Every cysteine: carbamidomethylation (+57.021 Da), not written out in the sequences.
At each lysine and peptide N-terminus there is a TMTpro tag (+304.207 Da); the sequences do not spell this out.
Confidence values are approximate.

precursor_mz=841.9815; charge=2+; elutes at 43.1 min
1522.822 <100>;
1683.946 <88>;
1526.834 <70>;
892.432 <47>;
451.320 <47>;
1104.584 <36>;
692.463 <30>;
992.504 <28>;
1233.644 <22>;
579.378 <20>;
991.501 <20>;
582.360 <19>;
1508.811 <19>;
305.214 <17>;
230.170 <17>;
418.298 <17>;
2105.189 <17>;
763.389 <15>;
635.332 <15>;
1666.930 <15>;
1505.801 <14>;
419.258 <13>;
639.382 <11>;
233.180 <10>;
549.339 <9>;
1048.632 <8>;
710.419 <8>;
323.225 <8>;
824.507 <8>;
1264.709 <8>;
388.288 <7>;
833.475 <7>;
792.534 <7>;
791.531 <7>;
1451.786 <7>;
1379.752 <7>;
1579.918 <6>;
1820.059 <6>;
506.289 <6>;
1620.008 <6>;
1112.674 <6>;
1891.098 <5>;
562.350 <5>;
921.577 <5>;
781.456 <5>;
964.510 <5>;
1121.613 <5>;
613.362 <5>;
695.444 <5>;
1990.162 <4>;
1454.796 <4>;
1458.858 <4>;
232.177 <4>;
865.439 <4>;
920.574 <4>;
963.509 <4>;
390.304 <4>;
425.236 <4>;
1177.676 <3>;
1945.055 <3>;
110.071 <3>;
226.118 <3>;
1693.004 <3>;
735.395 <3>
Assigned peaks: y1 451.320, y2 579.378, y3 692.463, y4 791.531, y5 920.574, y6 1048.632, y7 1177.676, y8 1264.709, b1 419.258, b2 506.289, b3 635.332, b4 763.389, b5 892.432, b6 991.501, b7 1104.584, y2-NH3 562.350, a4 735.395, a6 963.509, precursor-NH3++ 833.475, whole tag 305.214, y4 iso1 792.534
Assignment: NSEQEVLQK
Certainty: 0.99
Modifications: only the fixed ones
Elemental formula: C60[13C]14H125N15[15N]4O24
Theoretical neutral mass: 1681.9496 Da
Precursor error: -0.7 ppm
Intensity explained: 35%
Cleavages seen: 8 of 8
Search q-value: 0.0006
Precursor neutral mass: 1681.948 Da

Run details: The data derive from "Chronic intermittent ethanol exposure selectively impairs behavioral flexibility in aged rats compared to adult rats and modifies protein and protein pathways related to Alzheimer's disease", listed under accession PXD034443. This sample is of Rattus norvegicus origin. The proteins had been digested by trypsin. The instrument was Q Exactive HF.